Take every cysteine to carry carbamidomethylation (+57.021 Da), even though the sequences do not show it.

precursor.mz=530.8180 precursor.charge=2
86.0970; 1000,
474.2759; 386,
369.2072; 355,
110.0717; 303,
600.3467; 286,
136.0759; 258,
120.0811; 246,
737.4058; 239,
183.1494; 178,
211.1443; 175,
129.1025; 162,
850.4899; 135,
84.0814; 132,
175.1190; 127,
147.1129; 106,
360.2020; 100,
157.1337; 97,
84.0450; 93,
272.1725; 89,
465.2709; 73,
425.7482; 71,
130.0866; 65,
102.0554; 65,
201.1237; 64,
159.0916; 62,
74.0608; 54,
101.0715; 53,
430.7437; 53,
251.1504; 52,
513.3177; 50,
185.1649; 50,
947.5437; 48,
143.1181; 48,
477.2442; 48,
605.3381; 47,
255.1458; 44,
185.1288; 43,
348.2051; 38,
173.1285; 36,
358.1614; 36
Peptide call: LPLHSQIPR (99%)
PTMs: none
Backbone bonds with an ion: 7 of 8
Species: Homo sapiens
Neutral mass: 1059.621 Da
Residues whose order the peaks leave open: Q6-I7
Peaks accounted for:
175.1190 → y(1) +R
272.1725 → y(2) +P
513.3177 → y(4) +QI
600.3467 → y(5) +S
737.4058 → y(6) +H
369.2072 → y(6)^2
850.4899 → y(7) +L
425.7482 → y(7)^2
947.5437 → y(8) +P
474.2759 → y(8)^2
211.1443 → b(2) +LP
255.1458 → y(2)-NH3
360.2020 → y(6)-H2O^2
465.2709 → y(8)-H2O^2
183.1494 → a(2)
251.1504 → internal LH
348.2051 → internal PLH
84.0450 → immonium Q-NH3
86.0970 → immonium L/I
101.0715 → immonium Q
110.0717 → immonium H

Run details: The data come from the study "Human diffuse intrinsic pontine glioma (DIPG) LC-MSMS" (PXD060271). Source species: Homo sapiens. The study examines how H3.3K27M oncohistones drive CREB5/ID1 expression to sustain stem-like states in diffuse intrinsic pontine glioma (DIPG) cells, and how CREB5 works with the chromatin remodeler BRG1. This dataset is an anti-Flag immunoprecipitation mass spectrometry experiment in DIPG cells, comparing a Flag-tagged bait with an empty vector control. Whole cell lysates pulled down with anti-Flag affinity gel; eluates run on SDS-PAGE, Coomassie-stained, all bands excised and in-gel digested; LC-MS/MS on Q Exactive HF; proteins searched against human UniProt at 1% FDR. Digest: trypsin. Run on Q Exactive HF, fragmented with HCD.